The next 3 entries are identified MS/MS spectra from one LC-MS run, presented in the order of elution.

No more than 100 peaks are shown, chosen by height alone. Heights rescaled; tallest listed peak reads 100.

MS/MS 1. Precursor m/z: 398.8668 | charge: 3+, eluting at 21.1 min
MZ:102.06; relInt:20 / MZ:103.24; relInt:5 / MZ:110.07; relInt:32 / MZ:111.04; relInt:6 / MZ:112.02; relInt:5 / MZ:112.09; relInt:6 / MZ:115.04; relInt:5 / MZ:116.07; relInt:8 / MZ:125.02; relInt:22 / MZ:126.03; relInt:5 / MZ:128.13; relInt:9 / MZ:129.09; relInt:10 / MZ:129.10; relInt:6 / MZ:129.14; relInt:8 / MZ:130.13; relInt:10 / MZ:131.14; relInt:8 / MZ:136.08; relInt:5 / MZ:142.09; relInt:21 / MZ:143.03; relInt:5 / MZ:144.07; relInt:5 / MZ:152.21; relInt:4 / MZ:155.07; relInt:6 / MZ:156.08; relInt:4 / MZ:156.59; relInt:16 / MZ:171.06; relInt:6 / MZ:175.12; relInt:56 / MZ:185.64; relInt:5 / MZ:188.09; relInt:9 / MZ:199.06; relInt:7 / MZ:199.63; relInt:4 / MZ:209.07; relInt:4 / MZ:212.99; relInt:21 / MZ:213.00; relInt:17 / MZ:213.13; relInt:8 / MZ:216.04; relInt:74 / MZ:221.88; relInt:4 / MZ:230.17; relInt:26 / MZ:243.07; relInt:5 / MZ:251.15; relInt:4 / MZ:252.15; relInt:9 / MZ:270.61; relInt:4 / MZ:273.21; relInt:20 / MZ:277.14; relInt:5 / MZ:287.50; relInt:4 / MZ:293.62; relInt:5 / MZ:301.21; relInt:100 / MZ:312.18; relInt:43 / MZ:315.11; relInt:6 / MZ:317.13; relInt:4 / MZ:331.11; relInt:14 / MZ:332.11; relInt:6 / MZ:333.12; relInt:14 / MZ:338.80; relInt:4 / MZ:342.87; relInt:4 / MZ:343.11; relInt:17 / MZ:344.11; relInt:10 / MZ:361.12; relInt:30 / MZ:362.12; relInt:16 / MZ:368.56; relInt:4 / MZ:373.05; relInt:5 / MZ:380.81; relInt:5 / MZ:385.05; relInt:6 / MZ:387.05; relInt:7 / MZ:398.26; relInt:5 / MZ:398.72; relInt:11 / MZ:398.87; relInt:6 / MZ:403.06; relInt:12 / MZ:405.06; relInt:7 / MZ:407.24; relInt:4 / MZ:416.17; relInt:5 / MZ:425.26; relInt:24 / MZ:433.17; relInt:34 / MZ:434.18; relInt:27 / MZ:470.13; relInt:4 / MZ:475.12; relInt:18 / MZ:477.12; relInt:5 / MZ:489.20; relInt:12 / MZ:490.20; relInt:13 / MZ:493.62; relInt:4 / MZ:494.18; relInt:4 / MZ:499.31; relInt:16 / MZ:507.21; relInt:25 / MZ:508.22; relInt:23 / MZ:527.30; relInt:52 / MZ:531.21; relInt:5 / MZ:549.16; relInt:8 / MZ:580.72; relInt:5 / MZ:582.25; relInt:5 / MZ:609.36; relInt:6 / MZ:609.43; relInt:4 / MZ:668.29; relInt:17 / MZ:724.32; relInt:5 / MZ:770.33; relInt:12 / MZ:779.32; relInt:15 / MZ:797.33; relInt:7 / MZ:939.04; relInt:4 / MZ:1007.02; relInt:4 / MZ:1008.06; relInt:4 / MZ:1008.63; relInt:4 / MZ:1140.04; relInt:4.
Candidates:
1. (tmt)-APEY(ph)LHR - very strong
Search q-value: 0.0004
Species: Homo sapiens
Order taken from the database: none
Matched peaks: 301.21 is b1, 216.04 is Imm-Y(ph), 175.12 is y1, 527.30 is b3, 312.18 is y2, 110.07 is Imm-H, 230.17 is whole tag, 425.26 is y3, 273.21 is a1, 102.06 is Imm-E, 668.29 is y4, 499.31 is a3, 156.59 is y2++, 779.32 is y5-H2O, 770.33 is b4, 130.13 is tag reporter, 128.13 is tag reporter, 131.14 is tag reporter, 213.13 is y3++, 129.14 is tag reporter, 797.33 is y5, 112.09 is Imm-R-NH3, 398.87 is precursor+++, 136.08 is Imm-Y, 494.18 is int. Y(ph)LH, 470.13 is int. PEY(ph)

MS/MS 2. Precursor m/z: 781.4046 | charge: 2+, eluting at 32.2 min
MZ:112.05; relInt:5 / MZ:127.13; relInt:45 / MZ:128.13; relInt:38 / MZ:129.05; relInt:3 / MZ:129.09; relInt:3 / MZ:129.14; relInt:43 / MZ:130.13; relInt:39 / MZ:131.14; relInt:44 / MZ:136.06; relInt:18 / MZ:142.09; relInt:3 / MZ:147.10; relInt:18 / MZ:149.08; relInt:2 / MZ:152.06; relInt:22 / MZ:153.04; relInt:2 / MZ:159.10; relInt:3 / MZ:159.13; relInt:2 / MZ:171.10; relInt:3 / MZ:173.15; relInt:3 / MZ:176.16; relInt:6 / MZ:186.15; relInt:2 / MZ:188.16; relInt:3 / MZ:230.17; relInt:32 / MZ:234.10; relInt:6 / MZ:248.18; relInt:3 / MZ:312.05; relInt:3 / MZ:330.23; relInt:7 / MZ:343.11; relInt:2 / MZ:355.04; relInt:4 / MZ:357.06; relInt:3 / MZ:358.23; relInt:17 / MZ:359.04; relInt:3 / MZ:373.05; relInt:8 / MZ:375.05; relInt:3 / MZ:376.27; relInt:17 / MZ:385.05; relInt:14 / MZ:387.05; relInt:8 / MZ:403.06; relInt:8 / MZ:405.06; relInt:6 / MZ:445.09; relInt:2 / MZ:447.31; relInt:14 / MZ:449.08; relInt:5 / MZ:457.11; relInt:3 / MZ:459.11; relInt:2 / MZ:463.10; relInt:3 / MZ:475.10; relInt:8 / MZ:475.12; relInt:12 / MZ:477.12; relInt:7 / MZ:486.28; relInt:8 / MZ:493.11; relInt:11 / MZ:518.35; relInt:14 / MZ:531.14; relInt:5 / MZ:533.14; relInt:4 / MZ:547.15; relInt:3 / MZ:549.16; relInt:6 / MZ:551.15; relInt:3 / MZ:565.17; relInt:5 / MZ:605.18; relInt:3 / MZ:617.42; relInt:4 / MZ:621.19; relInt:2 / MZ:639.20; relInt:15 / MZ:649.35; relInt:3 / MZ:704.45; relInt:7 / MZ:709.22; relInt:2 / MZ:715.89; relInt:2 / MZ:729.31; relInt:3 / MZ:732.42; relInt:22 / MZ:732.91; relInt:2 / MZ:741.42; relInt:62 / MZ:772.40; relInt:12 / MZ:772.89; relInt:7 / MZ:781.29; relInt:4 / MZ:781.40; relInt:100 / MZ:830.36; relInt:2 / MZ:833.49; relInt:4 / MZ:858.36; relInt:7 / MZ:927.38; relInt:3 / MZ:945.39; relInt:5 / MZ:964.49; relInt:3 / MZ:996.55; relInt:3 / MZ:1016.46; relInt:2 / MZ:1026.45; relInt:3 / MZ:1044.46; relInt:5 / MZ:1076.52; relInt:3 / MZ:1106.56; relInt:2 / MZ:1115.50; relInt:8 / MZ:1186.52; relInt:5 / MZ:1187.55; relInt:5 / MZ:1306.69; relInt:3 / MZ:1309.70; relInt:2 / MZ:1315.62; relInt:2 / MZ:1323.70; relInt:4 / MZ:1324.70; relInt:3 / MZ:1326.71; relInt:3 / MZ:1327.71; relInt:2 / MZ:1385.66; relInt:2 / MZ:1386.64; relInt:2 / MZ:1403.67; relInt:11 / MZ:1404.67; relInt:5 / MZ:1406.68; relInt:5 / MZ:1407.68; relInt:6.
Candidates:
1. (tmt)-QQY(ph)ESVAAK(tmt) - very strong
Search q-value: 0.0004
Species: Homo sapiens
Order taken from the database: none
Matched peaks: 781.40 is precursor++, 127.13 is tag reporter, 131.14 is tag reporter, 129.14 is tag reporter, 130.13 is tag reporter, 128.13 is tag reporter, 230.17 is whole tag, 732.42 is precursor-H3PO4++, 376.27 is y1, 358.23 is b1, 518.35 is y3, 447.31 is y2, 772.40 is precursor-H2O++, 486.28 is b2, 1115.50 is b7, 772.89 is precursor-NH3++, 330.23 is a1, 858.36 is b4, 704.45 is y5, 945.39 is b5, 1044.46 is b6, 1187.55 is y8-NH3, 833.49 is y6, 617.42 is y4, 1076.52 is y7, 729.31 is b3, 1026.45 is b6-H2O, 927.38 is b5-H2O, 830.36 is a4, 1016.46 is a6

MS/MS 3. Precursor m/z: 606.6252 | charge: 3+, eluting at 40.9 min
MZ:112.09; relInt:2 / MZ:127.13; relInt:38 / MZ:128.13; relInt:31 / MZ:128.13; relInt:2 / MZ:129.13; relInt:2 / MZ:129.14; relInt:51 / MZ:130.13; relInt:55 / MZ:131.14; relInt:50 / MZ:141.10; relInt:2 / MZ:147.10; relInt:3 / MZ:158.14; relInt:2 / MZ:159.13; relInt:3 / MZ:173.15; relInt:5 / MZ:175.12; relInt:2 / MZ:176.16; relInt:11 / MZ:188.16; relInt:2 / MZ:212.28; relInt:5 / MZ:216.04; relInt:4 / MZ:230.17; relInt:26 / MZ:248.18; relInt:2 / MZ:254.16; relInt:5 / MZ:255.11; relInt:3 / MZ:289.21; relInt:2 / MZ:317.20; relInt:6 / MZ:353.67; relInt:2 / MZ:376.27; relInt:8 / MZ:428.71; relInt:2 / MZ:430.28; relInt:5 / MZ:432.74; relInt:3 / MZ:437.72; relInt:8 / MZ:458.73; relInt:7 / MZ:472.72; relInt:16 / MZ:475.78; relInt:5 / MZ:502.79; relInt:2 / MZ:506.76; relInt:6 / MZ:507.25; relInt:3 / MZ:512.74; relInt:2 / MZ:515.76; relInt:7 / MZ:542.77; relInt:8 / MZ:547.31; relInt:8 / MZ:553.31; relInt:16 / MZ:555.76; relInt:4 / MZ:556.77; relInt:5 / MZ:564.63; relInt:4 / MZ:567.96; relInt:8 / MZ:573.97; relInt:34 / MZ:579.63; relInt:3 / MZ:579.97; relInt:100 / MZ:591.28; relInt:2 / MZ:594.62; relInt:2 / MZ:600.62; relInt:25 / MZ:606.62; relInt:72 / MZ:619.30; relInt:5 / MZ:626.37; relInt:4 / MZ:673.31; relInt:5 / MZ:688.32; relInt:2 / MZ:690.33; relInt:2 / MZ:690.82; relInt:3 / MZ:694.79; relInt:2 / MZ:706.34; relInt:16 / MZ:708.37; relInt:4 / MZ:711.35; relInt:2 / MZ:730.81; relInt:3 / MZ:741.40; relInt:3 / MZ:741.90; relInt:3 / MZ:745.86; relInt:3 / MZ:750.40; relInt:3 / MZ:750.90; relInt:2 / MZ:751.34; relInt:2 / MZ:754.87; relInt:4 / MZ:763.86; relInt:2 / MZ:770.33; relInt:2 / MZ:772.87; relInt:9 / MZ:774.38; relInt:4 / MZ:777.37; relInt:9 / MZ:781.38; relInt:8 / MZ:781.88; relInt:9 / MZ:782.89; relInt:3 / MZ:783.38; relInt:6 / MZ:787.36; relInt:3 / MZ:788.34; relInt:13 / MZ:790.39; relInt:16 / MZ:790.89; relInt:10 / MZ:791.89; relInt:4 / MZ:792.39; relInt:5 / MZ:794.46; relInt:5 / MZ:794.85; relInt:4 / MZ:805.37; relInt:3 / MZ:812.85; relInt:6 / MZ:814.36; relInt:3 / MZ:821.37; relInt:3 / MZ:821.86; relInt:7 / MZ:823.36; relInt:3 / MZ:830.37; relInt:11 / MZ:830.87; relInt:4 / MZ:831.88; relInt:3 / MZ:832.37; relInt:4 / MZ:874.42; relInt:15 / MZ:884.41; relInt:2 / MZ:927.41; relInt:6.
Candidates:
1. (tmt)-SLY(ph)DRPASY(ph)K(tmt) - very strong
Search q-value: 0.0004
Species: Homo sapiens
Order taken from the database: none
Matched peaks: 606.62 is precursor+++, 130.13 is tag reporter, 129.14 is tag reporter, 131.14 is tag reporter, 127.13 is tag reporter, 573.97 is precursor-H3PO4+++, 128.13 is tag reporter, 230.17 is whole tag, 600.62 is precursor-H2O+++, 472.72 is b5++, 706.34 is y3, 874.42 is y5, 788.34 is b4, 777.37 is y4, 376.27 is y1, 437.72 is y5++, 515.76 is y6++, 506.76 is y6-H2O++, 317.20 is b1, 927.41 is b5-NH3, 430.28 is b2, 556.77 is b7++, 673.31 is b3, 619.30 is y2, 216.04 is Imm-Y(ph), 507.25 is y6-NH3++, 129.13 is tag reporter, 770.33 is b4-H2O, 289.21 is a1, 751.34 is y9++, 512.74 is b6-NH3++, 428.71 is y5-H2O++, 591.28 is b8-H2O++, 128.13 is tag reporter, 353.67 is y3++, 694.79 is y8++, 688.32 is y3-H2O, 112.09 is Imm-R-NH3

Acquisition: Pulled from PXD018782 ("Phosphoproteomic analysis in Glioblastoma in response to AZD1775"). Sample species: Homo sapiens. Experimental condition: strain: patient-derived xenograft line GBM12; material: glioblastoma xenograft tumour tissue; health: glioblastoma; method: TMT5plex labelling. Protein digestion was performed with trypsin. Peptide fragmentation: HCD.